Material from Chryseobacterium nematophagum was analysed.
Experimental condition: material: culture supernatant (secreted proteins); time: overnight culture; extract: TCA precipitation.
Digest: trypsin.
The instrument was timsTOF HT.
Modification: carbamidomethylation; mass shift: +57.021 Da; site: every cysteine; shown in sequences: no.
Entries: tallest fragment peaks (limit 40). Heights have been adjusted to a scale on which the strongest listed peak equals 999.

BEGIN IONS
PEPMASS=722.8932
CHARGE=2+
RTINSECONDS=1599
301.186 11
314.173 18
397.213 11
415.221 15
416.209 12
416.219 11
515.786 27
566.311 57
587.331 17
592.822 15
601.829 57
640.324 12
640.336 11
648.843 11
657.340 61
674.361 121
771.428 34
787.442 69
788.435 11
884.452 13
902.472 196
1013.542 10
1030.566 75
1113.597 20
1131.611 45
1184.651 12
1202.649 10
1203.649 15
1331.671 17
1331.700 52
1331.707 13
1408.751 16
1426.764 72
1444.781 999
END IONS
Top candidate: LEATKDISNNALR
ID confidence: very high
Formula: C60H105N19O22; Precursor mass error: +2.6 ppm; Explained intensity: 92%; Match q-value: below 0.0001; Protein match: Streptolysin O (D1632_04105, A0A3M7LGB3); Protein positions: 513-525; Protein's organism: Chryseobacterium nematophagum; Order not fixed by the main ion series: N9-R13
Identified fragments: internal-ATK at 301.186; b3 at 314.173; b4-H2O at 397.213; b4 at 415.221; y9(2+) at 515.786; y10(2+) at 566.311; y5 at 587.331; y11-H2O(2+) at 592.822; y11(2+) at 601.829; b6-H2O at 640.324; y6-NH3 at 657.340; y6 at 674.361; b7 at 771.428; y7 at 787.442; y8-H2O at 884.452; y8 at 902.472; y9-NH3 at 1013.542; y9 at 1030.566; y10-H2O at 1113.597; y10 at 1131.611; y11-H2O at 1184.651; y11 at 1202.649; y11 M+1 at 1203.649; y12 at 1331.700; precursor at 1444.781